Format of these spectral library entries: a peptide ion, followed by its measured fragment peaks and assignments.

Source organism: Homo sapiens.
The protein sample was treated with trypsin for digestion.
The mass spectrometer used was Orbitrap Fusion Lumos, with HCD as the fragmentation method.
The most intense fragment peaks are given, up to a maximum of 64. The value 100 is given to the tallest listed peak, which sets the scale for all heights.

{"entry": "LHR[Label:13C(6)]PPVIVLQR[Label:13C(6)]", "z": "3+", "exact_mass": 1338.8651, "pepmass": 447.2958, "moz": [129.10, 143.08, 145.10, 147.11, 166.06, 171.08, 175.12, 177.10, 178.24, 181.14, 185.17, 188.10, 213.16, 223.16, 233.65, 234.12, 242.15, 247.65, 251.15, 254.11, 255.67, 272.12, 283.16, 283.19, 284.16, 290.20, 292.17, 297.18, 300.19, 304.19, 309.20, 339.73, 353.73, 361.03, 369.20, 391.72, 392.22, 405.26, 409.60, 413.27, 422.28, 424.18, 425.24, 464.31, 510.33, 513.29, 521.35, 545.37, 565.37, 593.36, 613.90, 634.44, 669.38, 670.38, 678.45, 706.45, 733.51, 780.37, 782.43, 783.43, 791.54, 819.53, 830.56, 927.61], "i": [10, 24, 9, 8, 10, 74, 31, 12, 8, 33, 11, 9, 8, 9, 20, 12, 14, 12, 20, 13, 10, 15, 18, 32, 12, 34, 17, 18, 21, 26, 20, 36, 27, 25, 33, 13, 17, 9, 20, 15, 66, 16, 20, 10, 8, 18, 100, 48, 9, 20, 53, 74, 8, 10, 31, 51, 10, 8, 26, 39, 10, 15, 8, 37], "assignment": ["", "", "", "", "", "", "", "", "", "y1", "internal VI-CO", "", "internal VI", "a2", "", "", "internal LQ", "", "b2", "", "b4++", "", "", "", "", "", "y2-NH3", "", "internal HR[Label:13C(6)]", "b5++", "y2", "", "b6++", "", "", "", "", "y3-NH3", "y10+++", "b3", "y3", "", "", "y8++", "b4", "", "y4", "y9++", "", "", "y10++", "y5", "", "", "a6", "b6", "y6", "", "", "", "a7", "b7", "y7", "y8"]}
P(correct): 99%

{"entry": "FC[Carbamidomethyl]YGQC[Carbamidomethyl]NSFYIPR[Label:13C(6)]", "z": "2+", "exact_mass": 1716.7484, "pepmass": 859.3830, "moz": [120.08, 127.09, 129.10, 133.04, 136.08, 155.08, 165.10, 167.08, 171.08, 175.12, 177.10, 178.23, 181.10, 181.14, 186.09, 191.12, 195.08, 212.10, 223.11, 261.17, 272.17, 278.19, 280.11, 288.14, 291.08, 296.11, 308.11, 312.17, 329.19, 349.15, 369.20, 380.16, 381.12, 391.28, 509.18, 554.34, 566.30, 570.34, 614.31, 701.41, 717.41, 788.44, 794.40, 795.40, 808.39, 842.40, 846.43, 847.43, 851.42, 902.49, 975.47, 976.47, 1045.49, 1062.52, 1104.51, 1105.51, 1190.57, 1219.60, 1230.57, 1247.60, 1251.58, 1252.58, 1353.63, 1410.66], "i": [77, 10, 17, 8, 73, 12, 74, 10, 14, 33, 9, 59, 11, 26, 12, 12, 16, 9, 8, 22, 9, 100, 14, 10, 19, 19, 56, 10, 12, 13, 9, 13, 8, 24, 9, 24, 8, 10, 16, 21, 12, 26, 21, 96, 8, 8, 11, 12, 15, 31, 9, 14, 12, 61, 9, 20, 18, 12, 12, 75, 8, 15, 13, 64], "assignment": ["imm F", "", "", "imm C(cam)", "imm Y", "", "", "", "", "", "", "", "", "y1", "internal GQ", "", "", "", "", "y2-NH3", "", "y2", "a2", "", "", "", "b2", "", "", "internal YGQ", "", "", "internal C[Carbamidomethyl]YG", "y3", "internal C[Carbamidomethyl]YGQ", "y4", "", "", "", "y5", "", "y6", "", "", "", "", "", "", "", "y7", "", "", "y8-NH3", "y8", "", "", "y9", "", "y10-NH3", "y10", "", "", "", "y11"]}
P(correct): 99%